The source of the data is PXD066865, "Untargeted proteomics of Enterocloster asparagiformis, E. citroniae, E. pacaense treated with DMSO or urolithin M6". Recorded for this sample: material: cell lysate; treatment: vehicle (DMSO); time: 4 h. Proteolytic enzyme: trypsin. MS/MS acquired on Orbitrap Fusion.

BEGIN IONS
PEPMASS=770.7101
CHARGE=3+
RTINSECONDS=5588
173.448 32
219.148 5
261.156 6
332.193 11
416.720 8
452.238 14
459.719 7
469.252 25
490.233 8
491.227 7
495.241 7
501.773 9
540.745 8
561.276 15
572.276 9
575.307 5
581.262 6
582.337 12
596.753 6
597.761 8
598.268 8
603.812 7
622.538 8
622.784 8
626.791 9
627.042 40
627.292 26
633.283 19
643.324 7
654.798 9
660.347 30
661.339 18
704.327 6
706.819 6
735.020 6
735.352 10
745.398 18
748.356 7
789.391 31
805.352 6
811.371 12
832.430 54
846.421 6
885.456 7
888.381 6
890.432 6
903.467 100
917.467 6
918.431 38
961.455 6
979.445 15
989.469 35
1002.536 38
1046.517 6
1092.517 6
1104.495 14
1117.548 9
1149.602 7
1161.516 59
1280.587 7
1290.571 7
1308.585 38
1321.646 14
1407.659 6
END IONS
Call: RFEQVEEAN(deam)GFVASYIHAGGK
How sure: near certain, 99%
Modifications: deamidation on N9
Theoretical neutral mass: 2309.1077 Da
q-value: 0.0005
Residues whose order the peaks leave open: R1-Q4, G19-K21
Ion assignments:
903.467  y9
1161.516  b10
832.430  y8
1308.585  b11
1002.536  y10
918.431  b7
989.469  b8
789.391  b6
660.347  b5
469.252  y5
745.398  y7
561.276  b4
452.238  y9++
1104.495  b9
1321.646  y13
582.337  y6
332.193  y4
501.773  y10++
654.798  b11++
416.720  y8++
603.812  y12++
459.719  b7++
885.456  y9-H2O
643.324  b5-NH3
1290.571  b11-H2O
1280.587  a11
1149.602  y11
495.241  b8++
890.432  a7
581.262  b10++
704.327  b12++
1407.659  b12
261.156  y3
575.307  y11++